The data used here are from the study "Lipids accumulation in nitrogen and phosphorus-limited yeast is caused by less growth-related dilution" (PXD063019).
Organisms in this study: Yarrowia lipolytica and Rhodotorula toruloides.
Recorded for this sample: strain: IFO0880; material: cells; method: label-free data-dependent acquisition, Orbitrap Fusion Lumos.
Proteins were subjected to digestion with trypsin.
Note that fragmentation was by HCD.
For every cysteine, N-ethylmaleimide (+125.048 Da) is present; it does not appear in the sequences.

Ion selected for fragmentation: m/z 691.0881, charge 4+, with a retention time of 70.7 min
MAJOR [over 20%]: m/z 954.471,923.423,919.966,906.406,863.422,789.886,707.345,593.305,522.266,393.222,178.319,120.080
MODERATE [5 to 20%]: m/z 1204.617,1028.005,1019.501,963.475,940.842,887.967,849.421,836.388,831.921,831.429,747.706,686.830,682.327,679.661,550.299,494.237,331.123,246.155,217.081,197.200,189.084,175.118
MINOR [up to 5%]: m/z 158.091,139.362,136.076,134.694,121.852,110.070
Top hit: VALEHGVTM(+15.99)IHPGYGFLSENAEFAR (0.99)
Modified residues: oxidation on M9
Formula: C124H185N33O37S
Theoretical neutral mass: 2760.3330 Da
Precursor error: -3.5 ppm
Bond coverage: 13 of 24
Precursor neutral mass: 2760.323 Da
Residues the ladder does not order: V1-H5, G6-M9, I10-H11, P12-G15
Fragment ions: 175.12 y1 | 246.16 y2 | 393.22 y3 | 522.27 y4 | 593.31 y5 | 707.35 y6 | 836.39 y7 | 923.42 y8 | 550.30 b5 | 954.47 b9 | 1204.62 b11 | 789.89 b15^2+ | 863.42 b16^2+ | 919.97 b17^2+ | 963.48 b18^2+ | 1028.01 b19^2+ | 158.09 y1-17 | 906.41 y8-17 | 686.83 p-17^4+ | 217.08 int SE | 331.12 int SEN | 110.07 imm(H) | 120.08 imm(F) | 136.08 imm(Y)